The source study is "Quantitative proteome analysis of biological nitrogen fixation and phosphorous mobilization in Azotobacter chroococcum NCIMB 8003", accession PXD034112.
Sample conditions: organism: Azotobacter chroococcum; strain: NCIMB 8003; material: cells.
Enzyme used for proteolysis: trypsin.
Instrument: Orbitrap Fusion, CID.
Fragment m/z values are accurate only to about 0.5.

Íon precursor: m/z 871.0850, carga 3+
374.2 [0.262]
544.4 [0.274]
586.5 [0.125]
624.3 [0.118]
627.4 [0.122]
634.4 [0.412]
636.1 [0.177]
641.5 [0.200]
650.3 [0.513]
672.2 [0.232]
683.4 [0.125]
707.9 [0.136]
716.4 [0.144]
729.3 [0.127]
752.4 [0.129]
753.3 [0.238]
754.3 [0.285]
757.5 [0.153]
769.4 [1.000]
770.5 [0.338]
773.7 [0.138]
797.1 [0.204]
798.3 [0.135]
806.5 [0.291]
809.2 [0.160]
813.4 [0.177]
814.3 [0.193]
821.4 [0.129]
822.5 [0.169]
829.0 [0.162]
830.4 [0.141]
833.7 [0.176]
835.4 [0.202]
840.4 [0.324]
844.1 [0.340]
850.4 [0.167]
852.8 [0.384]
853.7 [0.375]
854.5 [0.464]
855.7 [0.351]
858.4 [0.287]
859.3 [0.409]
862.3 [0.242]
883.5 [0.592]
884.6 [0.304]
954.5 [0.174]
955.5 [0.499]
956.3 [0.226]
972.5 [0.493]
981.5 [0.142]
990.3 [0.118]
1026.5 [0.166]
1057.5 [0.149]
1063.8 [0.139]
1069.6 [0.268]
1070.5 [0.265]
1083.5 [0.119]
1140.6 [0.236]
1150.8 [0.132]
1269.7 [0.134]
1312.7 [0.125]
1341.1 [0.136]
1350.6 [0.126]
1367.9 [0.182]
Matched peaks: y6 (634.4), y8 (854.5), y9 (955.5), y10 (1026.5), y11 (1083.5), y13++ (650.3), y18+++ (636.1), y23+++ (833.7), b11 (1312.7), b15++ (829.0), y9 isotope (956.3)
Peptide candidates:
1. IQDGEYAKM[Oxidation]FISEGATGYPSMTAK, probability 0.90
Mods: oxidation on M9
Elemental formula: C114H175N27O39S2
Calculated mass: 2610.1982 Da
Matched intensity: 20%
Cleavages seen: 8 of 23
Measured neutral mass: 2610.233 Da